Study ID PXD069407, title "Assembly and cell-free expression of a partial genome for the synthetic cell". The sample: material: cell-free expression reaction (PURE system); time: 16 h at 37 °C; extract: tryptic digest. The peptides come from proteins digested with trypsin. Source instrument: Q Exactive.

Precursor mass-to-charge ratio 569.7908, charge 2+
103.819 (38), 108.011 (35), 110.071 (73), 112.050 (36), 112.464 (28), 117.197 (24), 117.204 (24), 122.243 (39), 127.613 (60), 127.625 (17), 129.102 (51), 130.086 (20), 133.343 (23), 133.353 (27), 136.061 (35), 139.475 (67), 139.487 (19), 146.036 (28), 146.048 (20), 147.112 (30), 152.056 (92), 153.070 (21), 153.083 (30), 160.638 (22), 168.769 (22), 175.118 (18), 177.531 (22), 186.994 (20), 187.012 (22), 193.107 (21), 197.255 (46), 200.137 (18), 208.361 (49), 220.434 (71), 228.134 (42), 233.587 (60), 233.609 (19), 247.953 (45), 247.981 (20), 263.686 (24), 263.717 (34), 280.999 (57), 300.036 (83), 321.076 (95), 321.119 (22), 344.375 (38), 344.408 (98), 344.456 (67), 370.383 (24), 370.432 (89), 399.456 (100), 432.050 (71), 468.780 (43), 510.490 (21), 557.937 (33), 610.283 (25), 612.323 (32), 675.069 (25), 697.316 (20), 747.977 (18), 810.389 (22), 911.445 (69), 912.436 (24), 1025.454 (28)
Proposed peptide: LNTLSPAEGSK with a sodium ion in place of a proton (+21.982 Da); the site is not settled
Match confidence: tentative
Explained peaks:
103.819 38 ?
108.011 35 ?
110.071 73 ?
112.050 36 ?
112.464 28 ?
117.197 24 ?
117.204 24 ?
122.243 39 ?
127.613 60 ?
127.625 17 ?
129.102 51 y(1)-H2O
130.086 20 y(1)-NH3
133.343 23 ?
133.353 27 ?
136.061 35 ?
139.475 67 ?
139.487 19 ?
146.036 28 ?
146.048 20 ?
147.112 30 y(1)
152.056 92 ?
153.070 21 ?
153.083 30 ?
160.638 22 ?
168.769 22 ?
175.118 18 ?
177.531 22 ?
186.994 20 ?
187.012 22 ?
193.107 21 ?
197.255 46 ?
200.137 18 a(2)
208.361 49 ?
220.434 71 ?
228.134 42 b(2)
233.587 60 ?
233.609 19 ?
247.953 45 ?
247.981 20 ?
263.686 24 ?
263.717 34 ?
280.999 57 ?
300.036 83 ?
321.076 95 ?
321.119 22 ?
344.375 38 ?
344.408 98 ?
344.456 67 ?
370.383 24 ?
370.432 89 ?
399.456 100 ?
432.050 71 ?
468.780 43 ?
510.490 21 ?
557.937 33 ?
610.283 25 y(6)
612.323 32 ?
675.069 25 ?
697.316 20 y(7)
747.977 18 ?
810.389 22 y(8)
911.445 69 y(9)
912.436 24 ?
1025.454 28 ?